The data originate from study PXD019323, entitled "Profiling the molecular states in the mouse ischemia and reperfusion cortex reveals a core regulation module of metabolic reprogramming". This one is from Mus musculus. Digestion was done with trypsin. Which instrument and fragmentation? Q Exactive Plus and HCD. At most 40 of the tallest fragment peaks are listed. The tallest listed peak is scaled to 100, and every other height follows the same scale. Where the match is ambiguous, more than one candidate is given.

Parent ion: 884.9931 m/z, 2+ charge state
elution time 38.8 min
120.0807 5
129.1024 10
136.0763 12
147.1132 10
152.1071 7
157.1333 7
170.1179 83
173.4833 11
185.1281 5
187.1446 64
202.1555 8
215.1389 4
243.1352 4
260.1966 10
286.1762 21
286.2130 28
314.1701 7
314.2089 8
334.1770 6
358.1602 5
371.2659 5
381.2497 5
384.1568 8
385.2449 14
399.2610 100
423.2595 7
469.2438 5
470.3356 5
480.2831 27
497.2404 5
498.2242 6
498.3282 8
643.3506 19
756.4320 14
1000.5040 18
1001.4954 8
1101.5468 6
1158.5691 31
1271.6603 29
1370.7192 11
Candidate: IAK(hib)VLGTDELYGYLK [good]
Molecular formula: C83H133N17O25 | Theoretical neutral mass: 1767.9659 Da | Precursor mass error: +3.3 ppm | Matched intensity: 69% | Backbone bonds with an ion: 12 of 14 | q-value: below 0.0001 | Precursor neutral mass: 1767.972 Da
Labelled peaks:
120.0807 5 <unassigned>
129.1024 10 <y(1)-H2O>
136.0763 12 <immonium Y>
147.1132 10 <y(1)>
152.1071 7 <unassigned>
157.1333 7 <a(2)>
170.1179 83 <unassigned>
173.4833 11 <unassigned>
185.1281 5 <b(2)>
187.1446 64 <unassigned>
202.1555 8 <unassigned>
215.1389 4 <EL-CO internal>
243.1352 4 <EL internal>
260.1966 10 <y(2)>
286.1762 21 <AK(hib) internal>
286.2130 28 <K(hib)V-CO internal>
314.1701 7 <unassigned>
314.2089 8 <K(hib)V internal>
334.1770 6 <LYG internal>
358.1602 5 <DEL internal>
371.2659 5 <a(3)>
381.2497 5 <b(3)-H2O>
384.1568 8 <YGY internal>
385.2449 14 <b(7)++>
399.2610 100 <b(3)>
423.2595 7 <y(3)>
469.2438 5 <unassigned>
470.3356 5 <a(4)>
480.2831 27 <y(4)>
497.2404 5 <LYGY internal>
498.2242 6 <unassigned>
498.3282 8 <b(4)>
643.3506 19 <y(5)>
756.4320 14 <y(6)>
1000.5040 18 <y(8)>
1001.4954 8 <unassigned>
1101.5468 6 <y(9)>
1158.5691 31 <y(10)>
1271.6603 29 <y(11)>
1370.7192 11 <y(12)>